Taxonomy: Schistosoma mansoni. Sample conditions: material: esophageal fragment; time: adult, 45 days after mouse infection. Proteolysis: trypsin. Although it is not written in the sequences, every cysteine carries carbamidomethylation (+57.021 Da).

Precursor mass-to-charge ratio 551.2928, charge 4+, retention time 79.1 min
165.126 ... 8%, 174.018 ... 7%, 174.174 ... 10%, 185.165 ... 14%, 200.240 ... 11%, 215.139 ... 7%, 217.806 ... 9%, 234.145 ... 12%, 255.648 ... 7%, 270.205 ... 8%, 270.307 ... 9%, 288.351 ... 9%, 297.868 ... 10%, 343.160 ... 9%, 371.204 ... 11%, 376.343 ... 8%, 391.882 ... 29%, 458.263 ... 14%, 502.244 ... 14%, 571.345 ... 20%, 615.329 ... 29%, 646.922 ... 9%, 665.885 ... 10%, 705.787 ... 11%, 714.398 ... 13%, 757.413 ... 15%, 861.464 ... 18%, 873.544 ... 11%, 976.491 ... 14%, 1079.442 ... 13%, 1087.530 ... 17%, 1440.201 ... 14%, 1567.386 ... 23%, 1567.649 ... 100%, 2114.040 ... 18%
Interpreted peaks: y2 at 234.145; int. VQD at 343.160; y3 at 371.204; b4 at 458.263; y4 at 502.244; b5 at 571.345; y5 at 615.329; y6 at 714.398; b7 at 757.413; y7 at 861.464; y8 at 976.491; y9-NH3 at 1087.530
Best hit: KLESLADEIVQDFVLMHSK (confident, 99%)
Modifications: none | Chemical formula: C98H160N24O31S | Monoisotopic mass: 2201.1402 Da | Error: +0.9 ppm | Cleavages seen: 10 of 18 | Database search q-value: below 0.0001 | Protein: Transmembrane protein tmp21-related (A0A3Q0KI75) | Taxon: Schistosoma mansoni | Measured neutral mass: 2201.142 Da | Residues the ladder does not order: K1-S4, A6-D7, E8-Q11, S18-K19